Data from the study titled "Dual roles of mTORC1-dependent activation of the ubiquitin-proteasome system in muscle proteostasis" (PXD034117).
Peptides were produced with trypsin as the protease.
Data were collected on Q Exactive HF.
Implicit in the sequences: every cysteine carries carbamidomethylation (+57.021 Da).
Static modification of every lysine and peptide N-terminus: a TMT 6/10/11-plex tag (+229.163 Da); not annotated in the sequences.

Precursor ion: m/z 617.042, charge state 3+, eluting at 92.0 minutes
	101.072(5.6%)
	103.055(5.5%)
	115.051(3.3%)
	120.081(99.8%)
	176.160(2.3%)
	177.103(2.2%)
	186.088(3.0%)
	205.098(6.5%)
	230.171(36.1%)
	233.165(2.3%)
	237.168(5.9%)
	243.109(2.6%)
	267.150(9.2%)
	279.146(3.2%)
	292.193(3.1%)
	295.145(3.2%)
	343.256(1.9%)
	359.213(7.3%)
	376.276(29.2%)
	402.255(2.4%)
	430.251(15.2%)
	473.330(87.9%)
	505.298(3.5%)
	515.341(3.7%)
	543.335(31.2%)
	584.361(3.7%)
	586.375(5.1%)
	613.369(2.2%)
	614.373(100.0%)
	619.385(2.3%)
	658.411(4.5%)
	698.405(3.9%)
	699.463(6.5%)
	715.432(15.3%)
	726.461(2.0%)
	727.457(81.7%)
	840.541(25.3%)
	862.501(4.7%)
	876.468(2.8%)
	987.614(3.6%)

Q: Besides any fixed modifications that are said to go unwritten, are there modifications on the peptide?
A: No, there is none to report.

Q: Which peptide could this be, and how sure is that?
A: EALAIIFFGGQPK [99%]

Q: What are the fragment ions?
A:
y1	376.276
y2	473.330
y2^2	237.168
y4	658.411
y5	715.432
y6	862.501
b1	359.213
b2	430.251
b3	543.335
b4	614.373
b5	727.457
b6	840.541
b7	987.614
y3-NH3	584.361
y5-NH3	698.405
a2	402.255
a3	515.341
a4	586.375
a5	699.463
int GG	115.051
int FG-CO	177.103
int GQ	186.088
int FG	205.098
int GGQ	243.109
int FF-CO	267.150
int FF	295.145
immonium Q	101.072
immonium F	120.081
tag ion	230.171

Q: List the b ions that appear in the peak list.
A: b1, b2, b3, b4, b5, b6 and b7.